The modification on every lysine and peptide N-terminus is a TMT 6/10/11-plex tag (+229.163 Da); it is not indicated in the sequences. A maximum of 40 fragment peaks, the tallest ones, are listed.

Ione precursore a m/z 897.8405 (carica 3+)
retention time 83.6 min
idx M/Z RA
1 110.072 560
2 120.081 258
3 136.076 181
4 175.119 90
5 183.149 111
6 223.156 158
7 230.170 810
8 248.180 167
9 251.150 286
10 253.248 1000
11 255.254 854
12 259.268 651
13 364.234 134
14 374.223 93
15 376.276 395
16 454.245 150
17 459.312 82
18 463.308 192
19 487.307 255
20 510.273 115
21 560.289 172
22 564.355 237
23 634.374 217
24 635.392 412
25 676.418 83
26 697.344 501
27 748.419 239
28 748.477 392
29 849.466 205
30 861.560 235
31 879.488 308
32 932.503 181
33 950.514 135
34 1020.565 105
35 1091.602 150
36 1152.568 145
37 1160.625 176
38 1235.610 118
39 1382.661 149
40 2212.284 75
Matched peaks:
m/z 376.276: y1
m/z 463.308: y2
m/z 564.355: y3
m/z 635.392: y4
m/z 748.477: y5
m/z 861.560: y6
m/z 374.223: b2
m/z 487.307: b3
m/z 634.374: b4
m/z 748.419: b5
m/z 849.466: b6
m/z 950.514: b7
m/z 1152.568: b9
m/z 1382.661: b11
m/z 932.503: b7-H2O
m/z 1235.610: b10-H2O
m/z 459.312: a3
m/z 223.156: int LH-CO
m/z 251.150: int LH
m/z 364.234: int LHL
m/z 110.072: imm H
m/z 120.081: imm F
m/z 230.170: tag ion
Top candidate: GSIFNTTSDTEVVLHLIATSK
Probability correct: 0.99
Formula: C114[13C]8H201N27[15N]2O38
Calculated monoisotopic mass: 2690.4896 Da
Cleavages seen: 14 of 20
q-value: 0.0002
Source protein: amidophosphoribosyltransferase (KIW84_074160, A0A9D4VTE6)
Precursor neutral mass: 2690.500 Da

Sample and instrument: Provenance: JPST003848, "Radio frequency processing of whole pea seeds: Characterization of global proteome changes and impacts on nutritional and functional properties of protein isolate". Organism of origin: Lathyrus oleraceus subsp. oleraceus. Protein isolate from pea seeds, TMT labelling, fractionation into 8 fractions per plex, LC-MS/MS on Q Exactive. Experimental condition: material: seed protein isolate. The sample was digested using trypsin. Acquisition was done on Q Exactive.